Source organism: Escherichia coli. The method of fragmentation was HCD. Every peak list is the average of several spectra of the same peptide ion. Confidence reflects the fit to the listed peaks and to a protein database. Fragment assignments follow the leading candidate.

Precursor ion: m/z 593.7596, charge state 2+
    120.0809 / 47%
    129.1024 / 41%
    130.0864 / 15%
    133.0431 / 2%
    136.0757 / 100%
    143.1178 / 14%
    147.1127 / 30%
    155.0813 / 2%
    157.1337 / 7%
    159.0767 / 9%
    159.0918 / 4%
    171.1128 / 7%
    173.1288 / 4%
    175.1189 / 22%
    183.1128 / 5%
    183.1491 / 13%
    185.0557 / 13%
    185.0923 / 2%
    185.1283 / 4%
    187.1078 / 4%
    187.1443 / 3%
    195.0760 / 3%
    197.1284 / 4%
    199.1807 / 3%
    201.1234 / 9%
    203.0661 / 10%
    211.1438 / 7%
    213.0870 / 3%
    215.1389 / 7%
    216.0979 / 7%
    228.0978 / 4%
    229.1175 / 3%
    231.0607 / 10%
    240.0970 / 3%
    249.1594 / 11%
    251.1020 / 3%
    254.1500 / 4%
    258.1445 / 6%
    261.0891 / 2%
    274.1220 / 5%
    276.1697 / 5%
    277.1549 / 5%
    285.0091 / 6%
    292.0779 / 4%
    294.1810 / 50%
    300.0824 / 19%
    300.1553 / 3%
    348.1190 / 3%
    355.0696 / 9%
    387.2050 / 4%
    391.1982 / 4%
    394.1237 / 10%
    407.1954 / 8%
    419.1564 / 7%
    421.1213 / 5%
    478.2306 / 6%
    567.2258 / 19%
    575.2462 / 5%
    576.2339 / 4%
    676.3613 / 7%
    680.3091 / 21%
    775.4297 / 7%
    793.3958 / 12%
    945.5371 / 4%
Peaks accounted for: {"147.1127": "y1 +K", "407.1954": "y3 +ME", "567.2258": "y4 +C(cam)", "680.3091": "y5 +I", "793.3958": "y6 +L", "231.0607": "b2 +DD", "394.1237": "b3 +Y", "129.1024": "y1-H2O", "130.0864": "y1-NH3", "258.1445": "y2-H2O", "203.0661": "a2", "387.2050": "internal LIC(cam)", "421.1213": "internal C(cam)ME", "133.0431": "Imm-C(cam)", "136.0757": "Imm-Y"}
Sequence: DDYLIC(cam)MEK (0.99)
Modifications: carbamidomethylation on C6 | Molecular formula: C50H79N11O18S2 | Matched intensity: 43% | Source protein: Dihydroorotate dehydrogenase (quinone) (pyrD, P0A7E1) | Residues: 153-161 | Species: Escherichia coli | Residues the ladder does not order: M7-E8